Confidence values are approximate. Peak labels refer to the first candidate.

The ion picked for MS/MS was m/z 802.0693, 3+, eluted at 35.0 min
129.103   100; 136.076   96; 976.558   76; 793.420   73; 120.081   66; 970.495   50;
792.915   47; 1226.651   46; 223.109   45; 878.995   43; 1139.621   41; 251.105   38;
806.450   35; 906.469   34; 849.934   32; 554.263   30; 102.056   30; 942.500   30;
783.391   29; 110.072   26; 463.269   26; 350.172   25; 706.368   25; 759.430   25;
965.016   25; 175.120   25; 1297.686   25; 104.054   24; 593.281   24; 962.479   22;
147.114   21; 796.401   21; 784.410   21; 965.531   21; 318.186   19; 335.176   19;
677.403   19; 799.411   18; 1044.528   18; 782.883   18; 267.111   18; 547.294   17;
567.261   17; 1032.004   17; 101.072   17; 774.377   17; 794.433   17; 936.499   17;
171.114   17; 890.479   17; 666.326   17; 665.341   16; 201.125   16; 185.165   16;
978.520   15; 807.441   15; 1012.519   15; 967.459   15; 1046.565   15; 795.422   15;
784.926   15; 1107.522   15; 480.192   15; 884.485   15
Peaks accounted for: 147.114 y1, 335.176 y3, 463.269 y4, 677.403 y6, 806.450 y7, 976.558 y9, 1139.621 y10, 1226.651 y11, 1297.686 y12, 799.411 y15++, 849.934 y16++, 906.469 y17++, 970.495 y19++, 171.114 b2, 318.186 b3, 593.281 b6, 706.368 b7, 1107.522 b11, 129.103 y1-H2O, 796.401 precursor-NH3+++, 223.109 SY-CO internal, 251.105 SY internal, 102.056 imm(E), 104.054 imm(M), 120.081 imm(F), 136.076 imm(Y)
Peptide call: IGFM(ox)GALTGNEASYGIETLKGMK - 0.99
Mass error: +1.9 ppm | Backbone bonds with an ion: 15 of 22 | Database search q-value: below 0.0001

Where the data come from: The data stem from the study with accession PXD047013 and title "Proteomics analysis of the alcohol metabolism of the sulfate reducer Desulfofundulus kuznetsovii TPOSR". The sample was taken from Desulfofundulus sp. TPOSR. Sample details: strain: TPOSR (DSM 110707); genome: GCF_011393055.1; material: cells; treatment: lactate (20 mM) as electron donor; time: mid-exponential phase. Proteolysis: trypsin. Mass spectrometer Orbitrap Exploris 480, fragmentation HCD.